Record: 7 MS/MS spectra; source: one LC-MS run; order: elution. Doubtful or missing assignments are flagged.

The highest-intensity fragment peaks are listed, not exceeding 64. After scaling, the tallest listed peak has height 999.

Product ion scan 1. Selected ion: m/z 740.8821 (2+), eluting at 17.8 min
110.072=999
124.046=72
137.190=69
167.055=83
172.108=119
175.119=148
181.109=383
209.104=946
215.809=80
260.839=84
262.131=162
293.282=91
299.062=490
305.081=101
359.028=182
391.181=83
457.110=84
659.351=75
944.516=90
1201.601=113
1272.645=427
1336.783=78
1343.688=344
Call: HAAEQTALAAQVDR - good, 90%
Elemental formula: C61H101N21O22
Mass error: +4.5 ppm
Explained intensity: 70%
Bonds covered: 6 of 13
Order not shown by the fragments: E4-Q5, T6-L8, A9-D13
Identified fragments: 175.119 [y1], 659.351 [y6], 944.516 [y9], 1201.601 [y11], 1272.645 [y12], 1343.688 [y13], 209.104 [b2], 262.131 [b3-18], 181.109 [a2], 110.072 [imm. H]

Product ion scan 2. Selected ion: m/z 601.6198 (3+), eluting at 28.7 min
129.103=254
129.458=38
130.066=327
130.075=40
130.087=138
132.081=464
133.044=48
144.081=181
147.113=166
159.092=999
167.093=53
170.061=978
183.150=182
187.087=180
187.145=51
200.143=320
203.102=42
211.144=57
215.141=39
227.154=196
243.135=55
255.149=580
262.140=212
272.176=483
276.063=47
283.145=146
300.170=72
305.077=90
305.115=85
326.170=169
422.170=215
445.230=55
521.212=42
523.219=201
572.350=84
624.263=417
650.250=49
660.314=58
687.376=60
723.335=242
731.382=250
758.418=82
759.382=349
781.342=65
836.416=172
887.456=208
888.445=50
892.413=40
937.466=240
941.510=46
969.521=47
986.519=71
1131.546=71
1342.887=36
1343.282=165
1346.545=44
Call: WLEDQGHTLVTTC(+57.02)DK - firm, 99%
Elemental formula: C77H119N21O27S
Mass error: +3.9 ppm
Explained intensity: 39%
Bonds covered: 10 of 14
Order not shown by the fragments: W1-L2, E3-Q5, G6-H7
Identified fragments: 147.113 [y1], 262.140 [y2], 422.170 [y3], 523.219 [y4], 624.263 [y5], 723.335 [y6], 836.416 [y7], 937.466 [y8], 1131.546 [y10], 300.170 [b2], 129.103 [y1-18], 130.087 [y1-17], 272.176 [a2], 133.044 [imm. C(cam)], 159.092 [imm. W]

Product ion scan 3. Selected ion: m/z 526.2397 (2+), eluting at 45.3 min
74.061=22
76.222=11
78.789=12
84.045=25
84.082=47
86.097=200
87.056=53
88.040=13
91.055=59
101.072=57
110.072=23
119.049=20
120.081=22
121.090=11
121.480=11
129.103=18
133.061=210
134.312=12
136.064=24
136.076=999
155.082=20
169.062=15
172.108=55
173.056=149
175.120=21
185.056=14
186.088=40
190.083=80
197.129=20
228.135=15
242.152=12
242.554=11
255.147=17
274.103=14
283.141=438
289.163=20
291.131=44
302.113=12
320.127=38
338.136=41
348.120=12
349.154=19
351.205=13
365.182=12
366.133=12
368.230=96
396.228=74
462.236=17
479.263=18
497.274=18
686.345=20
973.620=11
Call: no confident match

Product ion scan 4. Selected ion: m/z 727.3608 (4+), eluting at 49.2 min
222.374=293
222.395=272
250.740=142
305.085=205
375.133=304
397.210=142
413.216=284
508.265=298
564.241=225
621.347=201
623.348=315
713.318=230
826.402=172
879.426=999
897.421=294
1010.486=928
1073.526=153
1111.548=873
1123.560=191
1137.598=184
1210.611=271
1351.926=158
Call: RVHDLEEMLAQC(+57.02)DVVTINC(+57.02)PLHEK - good, 90%
Elemental formula: C122H200N36O40S3
Mass error: +8.8 ppm
Explained intensity: 69%
Bonds covered: 10 of 23
Order not shown by the fragments: R1-D4, A10-V14, T16-I17, N18-C19, P20-L21, H22-K24
Identified fragments: 413.216 [y3], 623.348 [y5], 897.421 [y7], 1111.548 [y9], 1210.611 [y10], 508.265 [b4], 621.347 [b5], 879.426 [b7], 1010.486 [b8], 1123.560 [b9], 375.133 [internal-C(+57.02)DV]

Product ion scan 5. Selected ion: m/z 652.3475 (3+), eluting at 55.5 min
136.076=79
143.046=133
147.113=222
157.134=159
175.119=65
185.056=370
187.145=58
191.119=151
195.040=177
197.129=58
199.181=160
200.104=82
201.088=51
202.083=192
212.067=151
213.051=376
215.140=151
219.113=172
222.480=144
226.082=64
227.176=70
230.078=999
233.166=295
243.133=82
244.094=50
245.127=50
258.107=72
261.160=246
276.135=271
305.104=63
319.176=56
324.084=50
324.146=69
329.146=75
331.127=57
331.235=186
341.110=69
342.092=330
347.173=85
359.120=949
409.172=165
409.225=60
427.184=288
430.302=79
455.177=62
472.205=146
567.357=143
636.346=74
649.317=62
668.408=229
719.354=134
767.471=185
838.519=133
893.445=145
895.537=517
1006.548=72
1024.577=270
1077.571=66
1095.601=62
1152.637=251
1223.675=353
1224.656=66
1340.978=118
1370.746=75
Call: DNEIIFAGAEGAVTHVAIK - firm, 99%
Elemental formula: C87H139N23O28
Mass error: +2.4 ppm
Explained intensity: 74%
Bonds covered: 16 of 18
Order not shown by the fragments: D1-N2, A17-I18
Identified fragments: 147.113 [y1], 331.235 [y3], 430.302 [y4], 567.357 [y5], 668.408 [y6], 767.471 [y7], 838.519 [y8], 895.537 [y9], 1024.577 [y10], 1095.601 [y11], 1152.637 [y12], 1223.675 [y13], 1370.746 [y14], 230.078 [b2], 359.120 [b3], 472.205 [b4], 212.067 [b2-18], 213.051 [b2-17], 341.110 [b3-18], 342.092 [b3-17], 455.177 [b4-17], 202.083 [a2], 331.127 [a3], 191.119 [internal-FA-28], 199.181 [internal-II-28], 200.104 [internal-AGA], 201.088 [internal-AE], 215.140 [internal-EI-28], 219.113 [internal-FA], 226.082 [internal-NE-18], 227.176 [internal-II], 233.166 [internal-IF-28], 243.133 [internal-EI], 244.094 [internal-NE], 258.107 [internal-GAE], 261.160 [internal-IF], 276.135 [internal-FAG], 329.146 [internal-AGAE], 347.173 [internal-FAGA]

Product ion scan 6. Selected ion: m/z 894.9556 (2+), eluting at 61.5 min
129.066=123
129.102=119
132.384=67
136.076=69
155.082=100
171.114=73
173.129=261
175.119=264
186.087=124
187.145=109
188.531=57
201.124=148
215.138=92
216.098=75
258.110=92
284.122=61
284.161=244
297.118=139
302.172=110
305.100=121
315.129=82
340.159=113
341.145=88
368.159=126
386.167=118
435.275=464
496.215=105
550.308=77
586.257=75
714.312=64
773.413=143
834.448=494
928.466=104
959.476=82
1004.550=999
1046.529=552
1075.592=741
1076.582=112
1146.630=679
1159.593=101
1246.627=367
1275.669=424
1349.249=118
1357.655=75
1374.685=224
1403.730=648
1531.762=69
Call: GAEGAGAEAAGLGNLDFLR - firm, 99%
Elemental formula: C76H121N23O27
Mass error: +9.2 ppm
Explained intensity: 61%
Bonds covered: 12 of 18
Order not shown by the fragments: G1-A2, G6-A7, G11-L12, G13-L15, F17-L18
Identified fragments: 175.119 [y1], 435.275 [y3], 550.308 [y4], 834.448 [y7], 1004.550 [y9], 1075.592 [y10], 1146.630 [y11], 1275.669 [y12], 1403.730 [y14], 1531.762 [y16], 129.066 [b2], 258.110 [b3], 315.129 [b4], 386.167 [b5], 714.312 [b9], 297.118 [b4-18], 368.159 [b5-18], 496.215 [b7-18], 171.114 [internal-GL], 186.087 [internal-GAG]

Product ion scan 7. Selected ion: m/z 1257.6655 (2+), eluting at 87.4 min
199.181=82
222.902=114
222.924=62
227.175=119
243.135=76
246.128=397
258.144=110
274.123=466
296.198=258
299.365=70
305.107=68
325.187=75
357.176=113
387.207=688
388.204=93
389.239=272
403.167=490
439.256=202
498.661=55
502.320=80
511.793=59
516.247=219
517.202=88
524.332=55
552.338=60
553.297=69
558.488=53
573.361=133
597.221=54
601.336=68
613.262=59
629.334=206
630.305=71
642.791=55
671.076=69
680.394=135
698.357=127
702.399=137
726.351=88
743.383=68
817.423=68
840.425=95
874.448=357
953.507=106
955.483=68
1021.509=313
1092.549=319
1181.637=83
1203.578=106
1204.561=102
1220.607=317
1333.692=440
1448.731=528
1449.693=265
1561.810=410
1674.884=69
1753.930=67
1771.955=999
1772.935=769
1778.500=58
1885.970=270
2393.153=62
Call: LLC(+57.02)LENPLLDIQAFGDEALLEK - firm, 98%
Elemental formula: C113H184N26O36S
Mass error: +3.1 ppm
Explained intensity: 72%
Bonds covered: 17 of 21
Order not shown by the fragments: L4-E5, L20-K22
Identified fragments: 389.239 [y3], 502.320 [y4], 573.361 [y5], 702.399 [y6], 817.423 [y7], 874.448 [y8], 1021.509 [y9], 1092.549 [y10], 1220.607 [y11], 1333.692 [y12], 1448.731 [y13], 1561.810 [y14], 1674.884 [y15], 1771.955 [y16], 1885.970 [y17], 227.175 [b2], 387.207 [b3], 629.334 [b5], 743.383 [b6], 840.425 [b7], 953.507 [b8], 1181.637 [b10], 258.144 [y2-18], 1203.578 [y11-17], 1753.930 [y16-18], 726.351 [b6-17], 199.181 [a2], 601.336 [a5], 243.135 [internal-LE], 246.128 [internal-LC(+57.02)-28], 274.123 [internal-LC(+57.02)], 325.187 [internal-NPL], 357.176 [internal-LEN], 439.256 [internal-PLLD], 516.247 [internal-LC(+57.02)LE], 517.202 [internal-C(+57.02)LEN], 552.338 [internal-PLLDI], 680.394 [internal-PLLDIQ]

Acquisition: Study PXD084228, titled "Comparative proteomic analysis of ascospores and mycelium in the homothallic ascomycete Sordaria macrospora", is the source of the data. The sample material stems from Sordaria macrospora. Sample details: genotype: wild type; medium: SWG medium. Protein cleavage by trypsin. Mass spectrometer: Q Exactive HF. Fragmentation method: HCD.